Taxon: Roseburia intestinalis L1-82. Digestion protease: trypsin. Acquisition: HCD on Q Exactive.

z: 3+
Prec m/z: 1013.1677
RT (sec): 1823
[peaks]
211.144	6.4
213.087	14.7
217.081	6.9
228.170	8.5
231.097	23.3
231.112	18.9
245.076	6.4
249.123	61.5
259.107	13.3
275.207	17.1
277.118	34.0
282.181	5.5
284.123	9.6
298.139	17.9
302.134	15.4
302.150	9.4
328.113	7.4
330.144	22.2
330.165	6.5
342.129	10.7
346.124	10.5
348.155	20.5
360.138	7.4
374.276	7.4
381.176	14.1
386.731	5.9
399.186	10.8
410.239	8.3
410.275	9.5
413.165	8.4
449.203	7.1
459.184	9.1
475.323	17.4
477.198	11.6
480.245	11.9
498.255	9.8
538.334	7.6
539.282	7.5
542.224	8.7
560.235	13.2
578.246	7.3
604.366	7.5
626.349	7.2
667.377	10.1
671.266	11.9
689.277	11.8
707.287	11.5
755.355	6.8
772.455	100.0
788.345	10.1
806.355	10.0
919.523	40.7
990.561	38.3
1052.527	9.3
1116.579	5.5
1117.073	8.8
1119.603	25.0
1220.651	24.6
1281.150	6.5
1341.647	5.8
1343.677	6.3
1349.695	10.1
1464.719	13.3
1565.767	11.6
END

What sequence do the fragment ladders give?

Precursor: m/z 1013.1677; charge: 3+; neutral mass: 3036.481 Da.

y series | from C-terminus | start H2O + H+ (19.018):
y2 275.207: +256.189 = perhaps K + K
y3 374.276: +99.069 = V
y4 475.323: +101.047 = T
y5 604.366: +129.043 = E
y7 772.455: +168.089 = possibly A + P
y8 919.523: +147.068 = F
y9 990.561: +71.038 = A
y10 1119.603: +129.042 = E
y11 1220.651: +101.048 = T
y12 1349.695: +129.044 = E
y13 1464.719: +115.024 = D
y14 1565.767: +101.048 = T
Going from the last y ion to the whole peptide (MH+): 1471.72 = an open gap

b ions read from the N-terminal end; the starting point is a proton (1.007):
b2 277.118: +276.111 = possibly E + F
b3 348.155: +71.037 = A
b4 477.198: +129.043 = E
b5 578.246: +101.048 = T
b6 707.287: +129.041 = E
b7 806.355: +99.068 = V
b 1343.677: +537.322 = an open gap

Between the cleavages of b 1343.677 and y 1565.767, by the precursor mass: 129.05 = E

From these steps alone: [276.111 Da]AETEV[537.322 Da]ETDETEAF[168.089 Da]ETV[256.189 Da].

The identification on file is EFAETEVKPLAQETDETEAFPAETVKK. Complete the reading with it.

276.111 Da is EF, whose residues add up to 276.111.
537.322 Da is KPLAQ, whose residues add up to 537.327.
168.089 Da is PA, whose residues add up to 168.090.
256.189 Da is KK, whose residues add up to 256.190.
Calculated mass 3036.482 Da; observed 3036.481 Da.

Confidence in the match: 0.99
Annotation:
211.14 → PL internal
213.09 → ET-H2O internal
217.08 → TD internal
228.17 → VK internal
231.10 → ET internal
245.08 → DE internal
249.12 → a2
259.11 → b2-H2O
275.21 → y2
277.12 → b2
282.18 → PLA internal
284.12 → AET-H2O internal
298.14 → PAE internal
302.13 → AET internal
328.11 → ETD-H2O internal
330.14 → b3-H2O
330.17 → TEV internal
342.13 → ETE-H2O internal
346.12 → ETD internal
348.16 → b3
360.14 → ETE internal
374.28 → y3
386.73 → y7++
399.19 → PAET internal
410.24 → PLAQ internal
410.28 → KPLA internal
449.20 → a4
459.18 → b4-H2O
475.32 → y4
477.20 → b4
498.26 → PAETV internal
539.28 → PLAQE internal
560.24 → b5-H2O
578.25 → b5
604.37 → y5
626.35 → PAETVK internal
689.28 → b6-H2O
707.29 → b6
772.46 → y7
788.35 → b7-H2O
806.36 → b7
919.52 → y8
990.56 → y9
1052.53 → y19++
1116.58 → y20++
1117.07 → y20++ 13C
1119.60 → y10
1220.65 → y11
1281.15 → y23++
1343.68 → b12
1349.70 → y12
1464.72 → y13
1565.77 → y14